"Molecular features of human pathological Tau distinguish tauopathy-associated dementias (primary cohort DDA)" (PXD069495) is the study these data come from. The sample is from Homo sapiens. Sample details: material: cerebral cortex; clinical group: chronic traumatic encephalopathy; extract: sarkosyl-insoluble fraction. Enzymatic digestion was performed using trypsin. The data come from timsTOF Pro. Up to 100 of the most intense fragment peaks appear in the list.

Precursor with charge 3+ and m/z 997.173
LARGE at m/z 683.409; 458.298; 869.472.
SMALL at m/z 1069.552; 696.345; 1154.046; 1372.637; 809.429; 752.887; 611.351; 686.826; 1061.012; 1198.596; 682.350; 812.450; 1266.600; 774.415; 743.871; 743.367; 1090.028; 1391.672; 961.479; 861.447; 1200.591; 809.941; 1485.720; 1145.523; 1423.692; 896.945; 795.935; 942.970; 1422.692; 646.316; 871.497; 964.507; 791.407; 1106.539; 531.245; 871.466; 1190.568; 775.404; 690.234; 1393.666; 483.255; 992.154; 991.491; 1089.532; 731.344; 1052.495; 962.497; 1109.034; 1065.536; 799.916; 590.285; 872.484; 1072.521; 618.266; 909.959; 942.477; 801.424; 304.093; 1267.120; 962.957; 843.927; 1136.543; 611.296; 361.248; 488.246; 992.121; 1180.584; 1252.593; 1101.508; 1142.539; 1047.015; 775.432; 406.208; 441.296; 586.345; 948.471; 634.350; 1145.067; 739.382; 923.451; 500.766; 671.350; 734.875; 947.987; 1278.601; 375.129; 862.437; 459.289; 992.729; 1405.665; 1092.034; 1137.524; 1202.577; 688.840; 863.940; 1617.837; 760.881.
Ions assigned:
y3 +TIK	361.248
y4 +P	458.298
y6 +PQ	683.409
y7 +E	812.450
y8 +G	869.472
y10 +AE	1069.552
y11 +E	1198.596
y12 +C(pam)	1372.637
y12(2+)	686.826
y13 +L	1485.720
y13(2+)	743.367
y14(2+) +L	799.916
y17(2+) +N(deam)GI	942.477
b6	611.351
b7 +Y	774.415
b8 +S	861.447
b9 +T	962.497
b11 +GS	1106.539
b12(2+) +N(deam)	611.296
b13 +G	1278.601
b14 +I	1391.672
b14(2+)	696.345
b15(2+) +L	752.887
b16 +L	1617.837
b16(2+)	809.429
b20(2+)	1061.012
b21(2+) +G	1089.532
b22(2+) +E	1154.046
b23(2+) +P	1202.577
b24(2+) +Q	1266.600
y11-18	1180.584
y27-17(2+)	1422.692
b20-17(2+)	1052.495
b22-17(2+)	1145.523
precursor-17(3+)	991.491
int(PQSAV)	483.255
int(PQSAVY)	646.316
y13(2+) iso1	743.871
y17(2+) iso1	942.970
b21(2+) iso1	1090.028
Suggested sequence: KPQSAVYSTGSN(deam)GILLC(pam)EAEGEPQPTIK (prob. 98%)
Modifications: deamidation on N12 and propionamide on C17
Monoisotopic mass: 2988.4750 Da
Intensity explained: 75%
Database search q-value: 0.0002
Taxon: Homo sapiens
Observed mass: 2988.497 Da